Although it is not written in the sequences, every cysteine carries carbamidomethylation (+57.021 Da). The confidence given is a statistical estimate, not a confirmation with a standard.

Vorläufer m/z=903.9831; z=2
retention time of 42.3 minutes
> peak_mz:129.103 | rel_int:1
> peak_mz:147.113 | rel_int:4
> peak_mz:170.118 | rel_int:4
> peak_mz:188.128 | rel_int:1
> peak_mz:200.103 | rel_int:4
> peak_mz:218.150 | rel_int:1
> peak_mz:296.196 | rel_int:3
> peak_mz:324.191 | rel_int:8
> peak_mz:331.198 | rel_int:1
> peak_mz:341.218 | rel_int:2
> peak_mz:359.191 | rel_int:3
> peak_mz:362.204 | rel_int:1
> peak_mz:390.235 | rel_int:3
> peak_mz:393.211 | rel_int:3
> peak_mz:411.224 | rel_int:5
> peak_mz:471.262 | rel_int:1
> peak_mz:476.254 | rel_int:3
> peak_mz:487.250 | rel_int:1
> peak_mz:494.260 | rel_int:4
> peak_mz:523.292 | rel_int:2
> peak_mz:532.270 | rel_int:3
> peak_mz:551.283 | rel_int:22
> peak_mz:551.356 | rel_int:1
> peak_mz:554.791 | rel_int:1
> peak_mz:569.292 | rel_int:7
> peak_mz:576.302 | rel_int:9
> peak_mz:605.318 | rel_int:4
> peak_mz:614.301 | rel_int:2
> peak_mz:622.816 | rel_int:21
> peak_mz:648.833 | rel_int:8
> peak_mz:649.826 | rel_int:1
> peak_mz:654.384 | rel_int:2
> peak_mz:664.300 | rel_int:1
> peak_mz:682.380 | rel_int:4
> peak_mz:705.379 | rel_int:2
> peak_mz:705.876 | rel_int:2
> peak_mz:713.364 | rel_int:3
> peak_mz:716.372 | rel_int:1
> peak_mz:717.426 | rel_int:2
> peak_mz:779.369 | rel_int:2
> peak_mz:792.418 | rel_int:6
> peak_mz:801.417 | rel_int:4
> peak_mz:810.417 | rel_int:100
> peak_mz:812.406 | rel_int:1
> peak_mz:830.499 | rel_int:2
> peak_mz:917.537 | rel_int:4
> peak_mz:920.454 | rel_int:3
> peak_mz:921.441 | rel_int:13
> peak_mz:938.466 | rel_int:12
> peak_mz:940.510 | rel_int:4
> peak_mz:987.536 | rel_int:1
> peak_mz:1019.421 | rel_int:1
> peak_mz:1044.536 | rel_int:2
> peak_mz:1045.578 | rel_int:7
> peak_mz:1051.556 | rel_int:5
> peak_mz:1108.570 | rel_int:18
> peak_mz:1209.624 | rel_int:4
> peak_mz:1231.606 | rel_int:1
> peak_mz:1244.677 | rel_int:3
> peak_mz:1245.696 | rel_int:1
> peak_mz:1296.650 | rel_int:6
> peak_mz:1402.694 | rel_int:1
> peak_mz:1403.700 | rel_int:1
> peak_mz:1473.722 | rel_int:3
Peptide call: (+42.01)-KQVISTGIQPHGETAAK
ID confidence: fairly high
Formula: C78H131N23O26
Calculated mass: 1805.9636 Da
Precursor mass error: -6.6 ppm
Organism: Homo sapiens
Order taken from the database: K1-V3, G12-E13, T14-A15
Assigned peaks: 129.10 is y1-H2O | 147.11 is y1 | 218.15 is y2 | 341.22 is int QVI | 359.19 is int ISTG | 390.24 is y4 | 554.79 is y11++ | 576.30 is y6 | 605.32 is y12++ | 648.83 is y13++ | 682.38 is b6-NH3 | 705.38 is y14++ | 705.88 is y14++ M+1 | 713.36 is y7 | 810.42 is y8 | 920.45 is y9-H2O | 921.44 is y9-NH3 | 938.47 is y9 | 1051.56 is y10 | 1108.57 is y11 | 1209.62 is y12 | 1296.65 is y13

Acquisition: Biological source: Homo sapiens. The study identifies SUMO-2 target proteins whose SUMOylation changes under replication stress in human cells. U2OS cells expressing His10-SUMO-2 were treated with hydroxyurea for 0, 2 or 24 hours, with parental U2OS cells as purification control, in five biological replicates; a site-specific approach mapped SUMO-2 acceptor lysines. Sample details: strain: U2OS; treatment: hydroxyurea; time: 24 h; extract: His10-SUMO-2 conjugate purification (denaturing). For these spectra the fragmentation method was HCD.